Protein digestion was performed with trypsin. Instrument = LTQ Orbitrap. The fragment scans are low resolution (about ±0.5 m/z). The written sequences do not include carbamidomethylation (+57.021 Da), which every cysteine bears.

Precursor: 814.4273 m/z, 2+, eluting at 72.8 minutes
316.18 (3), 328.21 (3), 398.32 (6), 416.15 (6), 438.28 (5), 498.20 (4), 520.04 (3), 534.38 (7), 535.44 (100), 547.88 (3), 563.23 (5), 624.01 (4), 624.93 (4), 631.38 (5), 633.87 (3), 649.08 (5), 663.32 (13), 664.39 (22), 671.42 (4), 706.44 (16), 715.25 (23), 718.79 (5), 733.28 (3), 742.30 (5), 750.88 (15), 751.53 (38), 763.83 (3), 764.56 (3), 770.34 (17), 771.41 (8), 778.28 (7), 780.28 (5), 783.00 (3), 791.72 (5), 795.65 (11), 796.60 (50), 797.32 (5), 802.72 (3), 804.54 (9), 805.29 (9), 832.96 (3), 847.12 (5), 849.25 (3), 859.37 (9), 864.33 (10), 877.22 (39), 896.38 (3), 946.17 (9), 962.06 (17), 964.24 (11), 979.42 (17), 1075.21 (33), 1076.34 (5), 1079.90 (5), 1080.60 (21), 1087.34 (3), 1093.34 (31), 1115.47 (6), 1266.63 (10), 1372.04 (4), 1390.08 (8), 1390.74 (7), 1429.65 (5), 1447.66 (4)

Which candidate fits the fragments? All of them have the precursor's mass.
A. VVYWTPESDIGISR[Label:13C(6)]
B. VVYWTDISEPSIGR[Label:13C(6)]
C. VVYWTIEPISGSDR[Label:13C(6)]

The answer is VVYWTDISEPSIGR[Label:13C(6)], option B. b and y ions with a match: 12 for A, 19 for B and 10 for C.

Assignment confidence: 99%
Peak annotations: 438.28 = y4; 535.44 = y5; 631.38 = b5-H2O; 633.87 = y11 2+; 664.39 = y6; 706.44 = y12-H2O 2+; 715.25 = y12 2+; 733.28 = y7-H2O; 751.53 = y7; 805.29 = prec-H2O 2+; 859.37 = b7-H2O; 864.33 = y8; 877.22 = b7; 964.24 = b8; 979.42 = y9; 1080.60 = y10; 1093.34 = b9; 1266.63 = y11; 1390.74 = b12; 1447.66 = b13